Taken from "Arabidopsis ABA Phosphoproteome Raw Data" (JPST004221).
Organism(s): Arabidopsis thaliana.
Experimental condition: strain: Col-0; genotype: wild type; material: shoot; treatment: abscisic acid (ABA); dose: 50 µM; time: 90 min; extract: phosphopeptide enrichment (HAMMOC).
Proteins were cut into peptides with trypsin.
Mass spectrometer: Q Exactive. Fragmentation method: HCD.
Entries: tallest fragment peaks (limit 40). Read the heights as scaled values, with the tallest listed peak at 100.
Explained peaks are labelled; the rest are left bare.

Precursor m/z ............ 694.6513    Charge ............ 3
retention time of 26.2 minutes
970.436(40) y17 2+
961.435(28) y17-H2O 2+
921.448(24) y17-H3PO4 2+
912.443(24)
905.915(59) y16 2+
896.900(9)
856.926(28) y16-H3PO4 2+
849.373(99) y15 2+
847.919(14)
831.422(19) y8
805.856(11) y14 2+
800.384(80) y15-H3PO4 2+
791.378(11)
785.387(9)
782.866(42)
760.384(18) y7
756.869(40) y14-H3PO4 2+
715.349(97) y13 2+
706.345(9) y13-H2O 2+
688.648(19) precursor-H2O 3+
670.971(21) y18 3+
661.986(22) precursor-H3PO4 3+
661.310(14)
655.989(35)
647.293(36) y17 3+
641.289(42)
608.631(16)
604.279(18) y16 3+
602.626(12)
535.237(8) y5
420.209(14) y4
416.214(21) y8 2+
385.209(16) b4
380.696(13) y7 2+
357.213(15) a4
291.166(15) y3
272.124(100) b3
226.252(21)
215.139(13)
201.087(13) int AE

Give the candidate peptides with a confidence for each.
{"AAEIST(+79.97)PERTDAPKDESGK": 0.90, "AAEISTPERT(+79.97)DAPKDESGK": 0.05}